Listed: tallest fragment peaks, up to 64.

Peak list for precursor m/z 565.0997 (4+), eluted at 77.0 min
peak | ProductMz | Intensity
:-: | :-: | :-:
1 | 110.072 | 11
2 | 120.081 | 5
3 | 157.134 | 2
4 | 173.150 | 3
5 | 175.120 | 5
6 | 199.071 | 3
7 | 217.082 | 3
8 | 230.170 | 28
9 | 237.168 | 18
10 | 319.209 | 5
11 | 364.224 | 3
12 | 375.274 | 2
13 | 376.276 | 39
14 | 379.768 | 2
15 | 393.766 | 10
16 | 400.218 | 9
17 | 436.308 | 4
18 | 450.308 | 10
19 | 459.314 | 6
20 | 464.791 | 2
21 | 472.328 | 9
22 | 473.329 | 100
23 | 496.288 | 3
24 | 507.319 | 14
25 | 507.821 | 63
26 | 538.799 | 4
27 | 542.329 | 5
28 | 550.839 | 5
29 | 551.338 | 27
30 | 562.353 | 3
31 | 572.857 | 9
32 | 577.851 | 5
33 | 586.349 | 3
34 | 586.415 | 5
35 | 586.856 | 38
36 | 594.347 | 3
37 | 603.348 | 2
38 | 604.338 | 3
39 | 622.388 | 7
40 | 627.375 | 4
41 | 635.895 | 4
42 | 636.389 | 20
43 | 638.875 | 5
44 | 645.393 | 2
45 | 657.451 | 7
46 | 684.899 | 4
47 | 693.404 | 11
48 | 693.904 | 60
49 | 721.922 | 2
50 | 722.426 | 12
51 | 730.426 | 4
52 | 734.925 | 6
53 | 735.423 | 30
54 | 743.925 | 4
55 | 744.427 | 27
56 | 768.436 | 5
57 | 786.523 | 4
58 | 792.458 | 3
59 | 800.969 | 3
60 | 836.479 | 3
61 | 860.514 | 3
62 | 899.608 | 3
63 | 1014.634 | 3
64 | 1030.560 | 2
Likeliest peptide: [+229.1629]-K[+229.1629]AQLN[+0.9840]SAVDTIALPK[+229.1629]
Assignment confidence: firm
Formula: C93[13C]12H180N21[15N]3O29; Theoretical neutral mass: 2256.3662 Da; Precursor mass error: +1.6 ppm; Explained intensity: 73%; Cleavages seen: 12 of 14; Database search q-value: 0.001; Observed mass: 2256.370 Da
Identified fragments: {"473.329": "y2", "507.821": "b5++", "693.904": "b9++", "376.276": "y1", "586.856": "b7++", "735.423": "b10-H2O++", "230.170": "cleaved tag", "551.338": "b6++", "744.427": "b10++", "636.389": "b8++", "237.168": "y2++", "450.308": "b4++", "393.766": "b3++", "657.451": "y4", "542.329": "b6-H2O++", "577.851": "b7-H2O++", "586.415": "y3", "684.899": "b9-H2O++", "786.523": "b3", "800.969": "b11++", "217.082": "internal DT", "1014.634": "b5", "792.458": "b11-NH3++", "199.071": "internal DT-H2O", "899.608": "b4"}

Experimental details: The sample under study is from Mus musculus. Experimental condition: material: bone marrow myeloid progenitor cells (Lineage- Sca1- Kit+); genotypes mixed: control (Elp3 floxed) and Elp3-deficient (Elp3 floxed vav-iCre), 3 each. Proteins were proteolysed with trypsin. Measurements were performed with Q Exactive as the instrument.